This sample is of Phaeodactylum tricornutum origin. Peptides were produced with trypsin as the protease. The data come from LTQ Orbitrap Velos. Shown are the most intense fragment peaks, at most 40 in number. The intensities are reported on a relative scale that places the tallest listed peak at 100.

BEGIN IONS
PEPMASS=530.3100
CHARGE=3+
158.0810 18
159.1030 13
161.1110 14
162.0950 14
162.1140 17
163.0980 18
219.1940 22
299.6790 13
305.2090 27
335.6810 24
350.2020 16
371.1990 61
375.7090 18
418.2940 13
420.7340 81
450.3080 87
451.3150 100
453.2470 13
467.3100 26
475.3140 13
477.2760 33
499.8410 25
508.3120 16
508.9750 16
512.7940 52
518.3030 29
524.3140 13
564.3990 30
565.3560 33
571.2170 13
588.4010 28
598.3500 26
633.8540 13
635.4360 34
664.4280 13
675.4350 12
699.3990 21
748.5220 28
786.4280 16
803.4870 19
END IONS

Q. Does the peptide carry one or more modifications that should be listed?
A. Yes - an iTRAQ 8-plex tag on the N-terminus, oxidation on M8 and an iTRAQ 8-plex tag on K9.

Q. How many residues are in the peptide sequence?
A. 9 residues in total.

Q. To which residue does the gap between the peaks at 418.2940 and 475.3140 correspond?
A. The residue matching the gap of 57.0200 is glycine (G), residue mass 57.0215.

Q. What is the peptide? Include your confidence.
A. (itraq8)-LGLSQSTM(ox)K(itraq8) (0.99)

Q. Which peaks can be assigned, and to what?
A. y1 = 451.3150 | b3 = 588.4010 | cleaved tag = 305.2090 | y2 = 598.3500 | y3 = 699.3990 | b5 = 803.4870 | prec-CH4SO+++ = 508.9750 | y3++ = 350.2020 | y4 = 786.4280 | b1 = 418.2940 | y2++ = 299.6790 | b2 = 475.3140 | b4 = 675.4350

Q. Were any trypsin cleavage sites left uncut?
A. No.

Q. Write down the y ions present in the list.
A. y1, y2, y3 and y4.

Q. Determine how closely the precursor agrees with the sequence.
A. We calculate m/z 530.3111, so the error is -2.1 ppm.